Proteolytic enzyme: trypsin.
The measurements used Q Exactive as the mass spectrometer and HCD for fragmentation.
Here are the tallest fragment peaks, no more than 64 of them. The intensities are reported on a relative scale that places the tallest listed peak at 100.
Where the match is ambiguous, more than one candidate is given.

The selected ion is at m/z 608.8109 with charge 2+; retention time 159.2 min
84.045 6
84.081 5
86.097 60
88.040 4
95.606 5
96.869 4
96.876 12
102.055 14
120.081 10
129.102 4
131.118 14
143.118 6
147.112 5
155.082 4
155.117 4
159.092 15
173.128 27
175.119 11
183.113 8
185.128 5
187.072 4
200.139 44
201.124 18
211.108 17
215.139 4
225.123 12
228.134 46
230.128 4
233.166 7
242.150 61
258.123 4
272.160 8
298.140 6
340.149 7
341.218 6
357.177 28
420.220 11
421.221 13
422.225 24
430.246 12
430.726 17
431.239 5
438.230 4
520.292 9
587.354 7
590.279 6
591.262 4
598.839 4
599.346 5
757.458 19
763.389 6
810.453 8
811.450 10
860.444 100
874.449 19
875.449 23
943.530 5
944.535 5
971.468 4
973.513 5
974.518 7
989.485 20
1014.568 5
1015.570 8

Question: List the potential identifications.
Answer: NLEPGWTLMR, almost certain, 99%

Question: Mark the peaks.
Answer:
ion	m/z
y1	175.119
y4	520.292
y6	763.389
y7	860.444
y7^2	430.726
y8	989.485
b2	228.134
b3	357.177
y8-H2O	971.468
b2-NH3	211.108
b3-NH3	340.149
a2	200.139
int PG	155.082
int TL	215.139
immonium E-H2O	84.045
immonium L/I	86.097
immonium E	102.055
immonium W	159.092